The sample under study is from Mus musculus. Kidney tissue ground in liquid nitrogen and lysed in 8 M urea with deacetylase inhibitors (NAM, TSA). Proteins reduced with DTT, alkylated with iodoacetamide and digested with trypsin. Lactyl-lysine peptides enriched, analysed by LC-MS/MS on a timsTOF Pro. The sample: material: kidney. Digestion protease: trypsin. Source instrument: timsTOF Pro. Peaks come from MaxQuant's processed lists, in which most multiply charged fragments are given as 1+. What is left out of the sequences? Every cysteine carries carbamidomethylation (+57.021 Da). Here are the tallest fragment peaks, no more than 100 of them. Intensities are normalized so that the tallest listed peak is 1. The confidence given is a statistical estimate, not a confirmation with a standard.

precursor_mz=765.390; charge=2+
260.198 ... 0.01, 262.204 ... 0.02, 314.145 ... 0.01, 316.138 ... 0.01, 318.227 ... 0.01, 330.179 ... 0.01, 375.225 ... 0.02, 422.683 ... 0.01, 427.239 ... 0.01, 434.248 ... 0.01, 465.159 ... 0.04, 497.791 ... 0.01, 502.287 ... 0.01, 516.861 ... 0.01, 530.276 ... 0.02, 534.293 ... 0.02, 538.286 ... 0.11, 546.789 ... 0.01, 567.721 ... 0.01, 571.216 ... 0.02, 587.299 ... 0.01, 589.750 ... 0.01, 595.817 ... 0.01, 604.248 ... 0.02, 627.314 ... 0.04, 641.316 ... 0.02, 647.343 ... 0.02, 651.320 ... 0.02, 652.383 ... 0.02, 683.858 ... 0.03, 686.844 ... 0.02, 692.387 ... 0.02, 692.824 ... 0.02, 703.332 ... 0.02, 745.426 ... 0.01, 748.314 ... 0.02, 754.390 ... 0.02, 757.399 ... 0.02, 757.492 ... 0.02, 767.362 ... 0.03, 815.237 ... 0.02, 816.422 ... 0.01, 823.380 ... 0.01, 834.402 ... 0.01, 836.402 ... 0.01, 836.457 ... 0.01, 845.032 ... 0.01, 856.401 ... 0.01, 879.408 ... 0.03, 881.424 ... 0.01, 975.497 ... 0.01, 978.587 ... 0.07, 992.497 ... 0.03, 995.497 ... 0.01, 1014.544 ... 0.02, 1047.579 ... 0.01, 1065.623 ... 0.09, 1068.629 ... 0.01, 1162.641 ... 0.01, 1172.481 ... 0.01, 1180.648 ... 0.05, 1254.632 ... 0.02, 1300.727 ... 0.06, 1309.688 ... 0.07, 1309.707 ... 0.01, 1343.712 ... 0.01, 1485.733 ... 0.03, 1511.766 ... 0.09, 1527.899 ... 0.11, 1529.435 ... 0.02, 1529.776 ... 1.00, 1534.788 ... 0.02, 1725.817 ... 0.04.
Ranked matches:
1. YGEDSK[+86.0368]LIYDLK [good, 90%]
Mods: hydroxyisobutyrylation on K6 | Molecular formula: C70H108N14O24 | Explained intensity: 57% | Bond coverage: 9 of 11 | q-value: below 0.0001 | Source protein: Histidine--tRNA ligase, cytoplasmic (Hars1, Q61035) | Protein positions: 107-118 | Observed mass: 1528.765 Da | Residues the ladder does not order: K6-L7, L11-K12
Peak labels:
260.198,y2
375.225,y3
538.286,y4
978.587,y7
1065.623,y8
1180.648,y9
1309.688,y10
683.858,y11^2
465.159,b4
879.408,b7
992.497,b8
1162.641,y9-18
748.314,b6-18
1529.776,p